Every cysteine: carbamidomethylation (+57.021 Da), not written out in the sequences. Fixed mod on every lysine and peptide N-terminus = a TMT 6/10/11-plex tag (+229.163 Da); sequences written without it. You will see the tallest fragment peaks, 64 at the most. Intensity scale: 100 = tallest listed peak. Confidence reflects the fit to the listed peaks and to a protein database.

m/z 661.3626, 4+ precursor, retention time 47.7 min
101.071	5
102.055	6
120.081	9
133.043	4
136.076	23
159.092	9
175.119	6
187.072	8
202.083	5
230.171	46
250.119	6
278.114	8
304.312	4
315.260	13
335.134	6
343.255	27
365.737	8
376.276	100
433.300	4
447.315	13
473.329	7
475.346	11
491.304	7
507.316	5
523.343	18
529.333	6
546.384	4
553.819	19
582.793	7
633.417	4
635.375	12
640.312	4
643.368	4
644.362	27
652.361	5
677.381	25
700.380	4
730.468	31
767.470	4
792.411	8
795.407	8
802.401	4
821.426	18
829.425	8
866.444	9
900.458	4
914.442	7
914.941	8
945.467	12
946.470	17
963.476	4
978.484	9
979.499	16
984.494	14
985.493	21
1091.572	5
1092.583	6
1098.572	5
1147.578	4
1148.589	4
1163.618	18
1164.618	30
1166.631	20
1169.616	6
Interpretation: ATGPSGEAGEQSWIQALPSVAK
Assignment confidence: 90%
Modified residues: only the fixed ones
Calculated monoisotopic mass: 2641.4117 Da
Error: +3.6 ppm
Share of listed intensity explained: 32%
Bonds covered: 10 of 21
Protein: D-glutamate cyclase, mitochondrial (Dglucy, D4A9W3)
Position in protein: 562-583
Species: Rattus norvegicus
Observed mass: 2641.421 Da
Stretches of unproven order: A1-G3, P4-S5, G9-L17
Fragment matches:
101.071	5 "imm Q"
102.055	6 "imm E"
120.081	9 "?"
133.043	4 "?"
136.076	23 "?"
159.092	9 "imm W"
175.119	6 "?"
187.072	8 "?"
202.083	5 "?"
230.171	46 "whole tag"
250.119	6 "?"
278.114	8 "?"
304.312	4 "?"
315.260	13 "?"
335.134	6 "?"
343.255	27 "?"
365.737	8 "y5 2+"
376.276	100 "y1"
433.300	4 "?"
447.315	13 "y2"
473.329	7 "?"
475.346	11 "?"
491.304	7 "?"
507.316	5 "?"
523.343	18 "?"
529.333	6 "?"
546.384	4 "y3"
553.819	19 "?"
582.793	7 "?"
633.417	4 "y4"
635.375	12 "?"
640.312	4 "?"
643.368	4 "b5"
644.362	27 "?"
652.361	5 "?"
677.381	25 "?"
700.380	4 "b6"
730.468	31 "y5"
767.470	4 "?"
792.411	8 "?"
795.407	8 "?"
802.401	4 "?"
821.426	18 "?"
829.425	8 "b7"
866.444	9 "?"
900.458	4 "b8"
914.442	7 "?"
914.941	8 "?"
945.467	12 "?"
946.470	17 "?"
963.476	4 "?"
978.484	9 "?"
979.499	16 "?"
984.494	14 "?"
985.493	21 "?"
1091.572	5 "?"
1092.583	6 "y19 2+"
1098.572	5 "?"
1147.578	4 "?"
1148.589	4 "?"
1163.618	18 "?"
1164.618	30 "?"
1166.631	20 "?"
1169.616	6 "?"

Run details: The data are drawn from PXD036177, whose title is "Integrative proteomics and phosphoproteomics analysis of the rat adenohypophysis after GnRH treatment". The biological material was derived from Rattus norvegicus. The sample: material: adenohypophysis; multiplexed conditions: negative control and GnRH (gonadorelin) treated. enzyme=trypsin. Fragment spectra were generated by HCD and measured on Q Exactive HF.